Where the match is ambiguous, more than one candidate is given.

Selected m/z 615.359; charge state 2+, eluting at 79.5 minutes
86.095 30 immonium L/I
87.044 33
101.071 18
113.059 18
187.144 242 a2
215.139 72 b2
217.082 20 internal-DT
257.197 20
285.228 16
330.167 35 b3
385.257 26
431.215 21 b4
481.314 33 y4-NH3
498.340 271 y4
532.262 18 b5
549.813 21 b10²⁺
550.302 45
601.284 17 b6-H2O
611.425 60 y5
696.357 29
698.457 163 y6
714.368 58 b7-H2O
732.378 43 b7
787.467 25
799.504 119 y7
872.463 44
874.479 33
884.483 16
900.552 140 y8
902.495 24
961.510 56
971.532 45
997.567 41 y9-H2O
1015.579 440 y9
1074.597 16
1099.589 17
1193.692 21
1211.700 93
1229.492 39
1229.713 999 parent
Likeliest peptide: TLDTTSIPLRL (99%)
PTMs: none
Molecular formula: C54H96N14O18
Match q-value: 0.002
Taxon: Homo sapiens
Neutral mass: 1228.703 Da
Stretches of unproven order: T1-L2, P8-R10
Probable co-eluting peptide: GVISPRFDVQL/2 at m/z 615.85, with 872.463 b8, 874.479 y7, 961.510 y8, 971.532 b9, 1074.597 y9, 1099.589 b10

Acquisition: The biological material was derived from Homo sapiens. The study characterises the HLA class I immunopeptidome of an Ewing sarcoma cell line expressing HLA-A*02:01 to find presented epitopes of the tumour-associated antigen LOXHD1. Cells were analysed before and after interferon gamma exposure, and the eluted peptides were fractionated into pools before LC-MS. The sample: run type: fraction series; strain: SK-N-MC expressing HLA-A*02:01; material: cells; health: Ewing sarcoma; treatment: untreated; extract: HLA class I peptides (bb7.2 immunoprecipitation); fraction: 8. Keep in mind that nobody digested this sample with a protease before measuring it. The instrument in this experiment was Orbitrap Fusion.